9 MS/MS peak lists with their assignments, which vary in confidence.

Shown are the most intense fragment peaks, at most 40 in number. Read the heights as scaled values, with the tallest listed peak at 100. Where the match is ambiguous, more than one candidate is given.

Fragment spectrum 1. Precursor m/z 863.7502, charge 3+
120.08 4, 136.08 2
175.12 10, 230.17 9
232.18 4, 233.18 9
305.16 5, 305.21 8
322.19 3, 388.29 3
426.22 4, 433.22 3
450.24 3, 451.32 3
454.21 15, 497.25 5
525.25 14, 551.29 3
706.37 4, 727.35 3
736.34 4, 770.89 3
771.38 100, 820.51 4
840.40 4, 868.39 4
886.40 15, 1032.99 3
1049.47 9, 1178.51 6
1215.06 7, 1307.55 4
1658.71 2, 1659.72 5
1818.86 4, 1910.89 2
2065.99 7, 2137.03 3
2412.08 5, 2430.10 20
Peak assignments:
120.08  imm F
136.08  imm Y
175.12  y1
305.16  y2-NH3
305.21  whole tag
322.19  y2
426.22  a1
433.22  y4-NH3
450.24  y4
454.21  b1
497.25  a2
525.25  b2
551.29  y5
706.37  b7²⁺
736.34  b4
770.89  b8²⁺
771.38  y7
868.39  y8-H2O
886.40  y8
1032.99  y15²⁺
1049.47  y9
1178.51  y10
1307.55  y11
1818.86  b10
Potential peptides:
1. [+304.2071]-C[+45.9877]APNNK[+304.2071]EEYN[+0.9840]GYTGAFR (highly likely, 90%)

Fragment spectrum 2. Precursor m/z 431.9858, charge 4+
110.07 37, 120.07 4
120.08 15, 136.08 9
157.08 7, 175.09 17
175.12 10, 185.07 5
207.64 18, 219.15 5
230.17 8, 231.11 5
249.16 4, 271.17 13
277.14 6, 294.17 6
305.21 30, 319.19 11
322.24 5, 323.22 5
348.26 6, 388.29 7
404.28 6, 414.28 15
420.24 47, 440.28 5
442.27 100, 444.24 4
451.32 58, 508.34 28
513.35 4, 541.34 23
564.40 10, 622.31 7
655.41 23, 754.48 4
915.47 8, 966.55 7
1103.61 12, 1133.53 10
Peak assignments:
110.07  imm H
305.21  whole tag
420.24  b1
451.32  y1
564.40  y2
622.31  b2
915.47  b4
966.55  y5
1103.61  y6
Potential peptides:
1. [+304.2071]-DW[+15.9949]HRPC[+45.9877]LK[+304.2071] (about even, 40%)

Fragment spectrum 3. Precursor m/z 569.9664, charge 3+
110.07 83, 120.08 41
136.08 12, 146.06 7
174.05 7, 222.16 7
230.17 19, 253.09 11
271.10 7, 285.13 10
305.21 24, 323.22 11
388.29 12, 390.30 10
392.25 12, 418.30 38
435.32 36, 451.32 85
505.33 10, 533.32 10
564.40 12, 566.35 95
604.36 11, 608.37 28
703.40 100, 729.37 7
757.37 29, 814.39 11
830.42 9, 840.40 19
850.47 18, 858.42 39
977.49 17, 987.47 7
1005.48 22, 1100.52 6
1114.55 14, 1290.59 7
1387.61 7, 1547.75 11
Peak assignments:
110.07  imm H
120.08  imm F
253.09  int HD
285.13  int FH
305.21  whole tag
390.30  a1
418.30  b1
451.32  y1
566.35  y2
608.37  b2
703.40  y3
729.37  a3
757.37  b3
830.42  a4
840.40  b4-H2O
850.47  y4
858.42  b4
977.49  a5
987.47  b5-H2O
1005.48  b5
1100.52  y6
1290.59  y7
Potential peptides:
1. [+304.2071]-LW[+3.9949]C[+45.9877]TFHDK[+304.2071] (about even, 40%)

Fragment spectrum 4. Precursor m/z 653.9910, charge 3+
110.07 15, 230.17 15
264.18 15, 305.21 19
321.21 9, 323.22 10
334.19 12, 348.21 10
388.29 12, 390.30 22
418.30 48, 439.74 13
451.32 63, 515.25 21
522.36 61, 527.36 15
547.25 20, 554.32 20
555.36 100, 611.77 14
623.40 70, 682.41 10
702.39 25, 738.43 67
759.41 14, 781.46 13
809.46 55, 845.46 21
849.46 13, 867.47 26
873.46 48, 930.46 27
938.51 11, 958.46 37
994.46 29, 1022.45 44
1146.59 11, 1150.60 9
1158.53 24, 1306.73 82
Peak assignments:
110.07  imm H
305.21  whole tag
390.30  a1
418.30  b1
451.32  y1
522.36  y2
527.36  a2
547.25  b7²⁺
555.36  b2
611.77  b8²⁺
623.40  y3
702.39  b3
738.43  y4
759.41  b4
809.46  b5-CH4SO
845.46  a5
849.46  y5-H2O
867.47  y5
873.46  b5
938.51  y6
958.46  b6-CH4SO
994.46  a6
1022.45  b6
1158.53  b8-CH4SO
Potential peptides:
1. [+304.2071]-IHM[+15.9949]GNC[+45.9877]AEN[+0.9840]TAK[+304.2071] (highly likely, 90%)

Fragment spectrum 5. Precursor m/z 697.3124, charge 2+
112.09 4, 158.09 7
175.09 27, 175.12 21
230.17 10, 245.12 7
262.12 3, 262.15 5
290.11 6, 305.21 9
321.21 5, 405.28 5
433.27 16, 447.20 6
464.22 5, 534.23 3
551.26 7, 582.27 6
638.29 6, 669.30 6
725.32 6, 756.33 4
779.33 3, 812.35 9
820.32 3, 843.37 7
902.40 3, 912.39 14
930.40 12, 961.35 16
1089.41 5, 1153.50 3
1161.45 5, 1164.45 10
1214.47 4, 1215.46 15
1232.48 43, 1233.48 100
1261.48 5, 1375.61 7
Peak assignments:
112.09  imm R-NH3
158.09  y1-NH3
175.12  y1
245.12  y2-NH3
262.15  y2
305.21  whole tag
405.28  a1
433.27  b1
447.20  y3-NH3
464.22  y3
534.23  y4-NH3
551.26  y4
582.27  b2
638.29  y5
669.30  b3
725.32  y6
756.33  b4
812.35  y7
843.37  b5
902.40  a6
912.39  b6-H2O
930.40  b6
961.35  y8
Potential peptides:
1. [+304.2071]-QC[+45.9877]SSSSW[+15.9949]SR (about even, 40%)

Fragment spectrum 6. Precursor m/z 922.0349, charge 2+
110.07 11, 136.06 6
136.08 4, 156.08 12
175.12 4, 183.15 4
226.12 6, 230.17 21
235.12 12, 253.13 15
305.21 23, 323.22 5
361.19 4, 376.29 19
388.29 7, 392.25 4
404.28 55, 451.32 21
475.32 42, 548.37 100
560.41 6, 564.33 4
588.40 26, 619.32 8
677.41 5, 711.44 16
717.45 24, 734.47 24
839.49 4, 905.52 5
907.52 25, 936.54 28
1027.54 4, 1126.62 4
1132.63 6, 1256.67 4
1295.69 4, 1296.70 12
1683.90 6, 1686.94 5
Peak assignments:
136.08  imm Y
226.12  int PGA
305.21  whole tag
376.29  a1
404.28  b1
451.32  y1
475.32  b2
548.37  y2
560.41  a3
588.40  b3
711.44  y3
717.45  b4
839.49  y5
907.52  b5
936.54  y6
1126.62  y7
1132.63  b8
1295.69  b9
Potential peptides:
1. (tmtpro)-VAIEW(kyn)PGAYPK(tmtpro) (highly likely, 90%)

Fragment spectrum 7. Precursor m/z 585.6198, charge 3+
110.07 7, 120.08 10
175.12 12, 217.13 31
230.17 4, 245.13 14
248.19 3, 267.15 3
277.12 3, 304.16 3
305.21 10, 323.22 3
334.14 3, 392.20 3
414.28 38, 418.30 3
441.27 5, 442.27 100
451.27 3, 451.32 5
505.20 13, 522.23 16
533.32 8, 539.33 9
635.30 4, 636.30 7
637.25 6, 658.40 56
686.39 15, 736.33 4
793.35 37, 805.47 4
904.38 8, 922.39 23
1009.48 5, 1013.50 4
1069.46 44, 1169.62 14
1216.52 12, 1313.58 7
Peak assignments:
110.07  imm H
120.08  imm F
175.12  y1
217.13  int PF-CO
245.13  int PF
277.12  int FE
304.16  y2
305.21  whole tag
334.14  int FEG
392.20  int PFF
414.28  a1
442.27  b1
505.20  y3-NH3
522.23  y3
539.33  b2
637.25  y4
658.40  a3
686.39  b3
736.33  y5
793.35  y6
904.38  y7-H2O
922.39  y7
1069.46  y8
1216.52  y9
1313.58  y10
Potential peptides:
1. (tmtpro)-HPFFEGVDW(diox)ER (highly likely, 90%)

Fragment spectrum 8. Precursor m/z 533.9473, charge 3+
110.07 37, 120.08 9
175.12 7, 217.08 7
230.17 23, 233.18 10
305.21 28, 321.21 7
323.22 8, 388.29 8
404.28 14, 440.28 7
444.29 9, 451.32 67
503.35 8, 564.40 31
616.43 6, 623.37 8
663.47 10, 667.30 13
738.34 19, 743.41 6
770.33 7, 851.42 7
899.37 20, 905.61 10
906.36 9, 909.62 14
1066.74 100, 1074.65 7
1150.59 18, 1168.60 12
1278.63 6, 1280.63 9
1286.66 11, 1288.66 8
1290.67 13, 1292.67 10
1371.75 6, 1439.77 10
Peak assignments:
110.07  imm H
305.21  whole tag
451.32  y1
564.40  y2
770.33  b3
899.37  b4
Potential peptides:
1. [+304.2071]-W[+15.9949]C[+45.9877]NEHLK[+304.2071] (about even, 40%)

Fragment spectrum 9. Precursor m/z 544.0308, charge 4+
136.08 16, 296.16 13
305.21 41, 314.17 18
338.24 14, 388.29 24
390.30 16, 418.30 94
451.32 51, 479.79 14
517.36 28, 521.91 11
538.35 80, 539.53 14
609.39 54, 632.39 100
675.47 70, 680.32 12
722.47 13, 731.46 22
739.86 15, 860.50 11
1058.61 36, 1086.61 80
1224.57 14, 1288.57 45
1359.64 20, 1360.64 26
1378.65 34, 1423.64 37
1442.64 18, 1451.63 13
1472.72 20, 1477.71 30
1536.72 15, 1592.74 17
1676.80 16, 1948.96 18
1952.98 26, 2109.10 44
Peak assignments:
136.08  imm Y
305.21  whole tag
314.17  int VDV
390.30  a1
418.30  b1
451.32  y1
517.36  b2
538.35  y2
539.53  prec-H2O⁴⁺
609.39  y3
632.39  b3
722.47  y4
731.46  b4
860.50  b5
1224.57  b8-CH4SO
1288.57  b8
1378.65  y9-CH4SO
1423.64  a9
1442.64  y9
1451.63  b9
1477.71  y10-CH4SO
1592.74  y11-CH4SO
Potential peptides:
1. (tmtpro)-LVDVEEM(ox)NYLASK(tmtpro) + a calcium ion in place of two protons (+37.947 Da) (site open) (highly likely, 90%)

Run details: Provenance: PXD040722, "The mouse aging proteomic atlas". Organism(s): Mus musculus. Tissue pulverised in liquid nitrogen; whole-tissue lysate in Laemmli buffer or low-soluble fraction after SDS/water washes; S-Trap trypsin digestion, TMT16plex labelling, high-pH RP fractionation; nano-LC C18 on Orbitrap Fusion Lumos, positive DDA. Proteolysis: trypsin. Tandem mass spectra were obtained on Orbitrap Fusion Lumos.